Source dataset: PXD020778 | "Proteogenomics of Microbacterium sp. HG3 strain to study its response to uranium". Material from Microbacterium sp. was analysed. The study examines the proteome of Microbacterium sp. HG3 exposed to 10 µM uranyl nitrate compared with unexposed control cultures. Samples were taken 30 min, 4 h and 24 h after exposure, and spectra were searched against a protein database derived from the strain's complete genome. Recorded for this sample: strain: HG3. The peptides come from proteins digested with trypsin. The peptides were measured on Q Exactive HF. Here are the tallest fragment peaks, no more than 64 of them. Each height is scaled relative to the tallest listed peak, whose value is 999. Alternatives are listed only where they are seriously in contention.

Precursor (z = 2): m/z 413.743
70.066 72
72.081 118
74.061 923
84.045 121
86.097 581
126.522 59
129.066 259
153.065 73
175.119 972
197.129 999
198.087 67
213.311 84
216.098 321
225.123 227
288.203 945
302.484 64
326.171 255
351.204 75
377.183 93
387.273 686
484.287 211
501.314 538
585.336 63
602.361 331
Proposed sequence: (-17.03)-QITNVIR
How sure: 85%
Close rivals: (-17.03)-QITNVLR 10%
The I/L forms fit the peaks equally well.
Chemical formula: C36H63N11O11
Monoisotopic mass: 825.4709 Da
Bond coverage: 5 of 6
Order taken from the database: Q1-I2
Peaks accounted for (top candidate):
175.119 y1 +R
288.203 y2 +I
387.273 y3 +V
501.314 y4 +N
602.361 y5 +T
225.123 b2 +(-17.03)-QI
326.171 b3 +T
484.287 y4-NH3
585.336 y5-NH3
84.045 a1
197.129 a2
198.087 internal TN-H2O
216.098 internal TN
72.081 immonium V
74.061 immonium T
86.097 immonium L/I